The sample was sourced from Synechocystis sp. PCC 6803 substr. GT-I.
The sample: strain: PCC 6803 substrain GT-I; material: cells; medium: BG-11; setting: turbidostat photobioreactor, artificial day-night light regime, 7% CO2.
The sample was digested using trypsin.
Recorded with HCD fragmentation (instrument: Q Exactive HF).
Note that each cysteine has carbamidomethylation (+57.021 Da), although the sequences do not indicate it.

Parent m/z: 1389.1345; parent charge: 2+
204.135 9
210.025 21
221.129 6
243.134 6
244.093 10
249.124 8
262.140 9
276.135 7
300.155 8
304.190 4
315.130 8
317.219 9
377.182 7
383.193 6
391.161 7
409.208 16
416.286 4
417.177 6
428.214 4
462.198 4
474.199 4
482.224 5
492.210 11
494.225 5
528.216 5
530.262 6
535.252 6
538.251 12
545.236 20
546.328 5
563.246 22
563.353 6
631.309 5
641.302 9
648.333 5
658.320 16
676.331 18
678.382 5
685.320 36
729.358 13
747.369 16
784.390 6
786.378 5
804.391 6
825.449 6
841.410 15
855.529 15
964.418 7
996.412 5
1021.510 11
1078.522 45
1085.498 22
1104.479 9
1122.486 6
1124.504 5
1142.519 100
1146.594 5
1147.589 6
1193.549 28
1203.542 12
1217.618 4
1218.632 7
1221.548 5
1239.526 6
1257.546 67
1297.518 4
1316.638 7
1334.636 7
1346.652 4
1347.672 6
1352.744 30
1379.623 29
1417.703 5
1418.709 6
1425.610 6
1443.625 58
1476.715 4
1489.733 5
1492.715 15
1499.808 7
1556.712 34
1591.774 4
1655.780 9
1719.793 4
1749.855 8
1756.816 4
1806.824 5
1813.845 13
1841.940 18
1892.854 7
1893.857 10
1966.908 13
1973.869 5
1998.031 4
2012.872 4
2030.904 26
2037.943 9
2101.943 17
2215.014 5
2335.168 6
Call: TFQDALAGCGTVIWN(+0.98)GPM(+15.99)GVFEFDK
P(correct): 0.98
Elemental formula: C125H181N29O39S2 | Mass error: +1.1 ppm | Intensity explained: 75% | Bond coverage: 21 of 24 | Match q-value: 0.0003 | Source protein: Phosphoglycerate kinase (pgk, P74421) | Species: Synechocystis sp. | Neutral mass: 2776.254 Da | Stretches of unproven order: T1-F2, P17-M18, D24-K25
Fragment matches: 221.13 is a2 | 244.09 is int QD | 249.12 is b2 | 262.14 is y2 | 276.14 is int FQ | 300.16 is int DAL | 315.13 is int QDA | 377.18 is b3 | 391.16 is int FQD | 409.21 is y3 | 428.21 is int QDAL | 462.20 is int FQDA | 474.20 is b4-H2O | 492.21 is b4 | 535.25 is a5 | 538.25 is y4 | 545.24 is b5-H2O | 563.25 is b5 | 648.33 is a6 | 658.32 is b6-H2O | 676.33 is b6 | 685.32 is y5 | 729.36 is b7-H2O | 747.37 is b7 | 784.39 is y6 | 786.38 is b8-H2O | 804.39 is b8 | 841.41 is y7 | 964.42 is b9 | 1078.52 is y10-CH4SO | 1085.50 is y9 | 1104.48 is b11-H2O | 1122.49 is b11 | 1124.50 is y10-H2O | 1142.52 is y10 | 1193.55 is y11-CH4SO | 1203.54 is b12-H2O | 1221.55 is b12 | 1239.53 is y11-H2O | 1257.55 is y11 | 1316.64 is b13-H2O | 1334.64 is b13 | 1379.62 is y12-CH4SO | 1425.61 is y12-H2O | 1443.63 is y12 | 1492.72 is y13-CH4SO | 1556.71 is y13 | 1591.77 is y14-CH4SO | 1655.78 is y14 | 1749.86 is y16-CH4SO | 1756.82 is y15 | 1813.85 is y16 | 1966.91 is y18-CH4SO | 1973.87 is y17 | 2012.87 is y18-H2O | 2030.90 is y18 | 2037.94 is y19-CH4SO | 2101.94 is y19 | 2215.01 is y20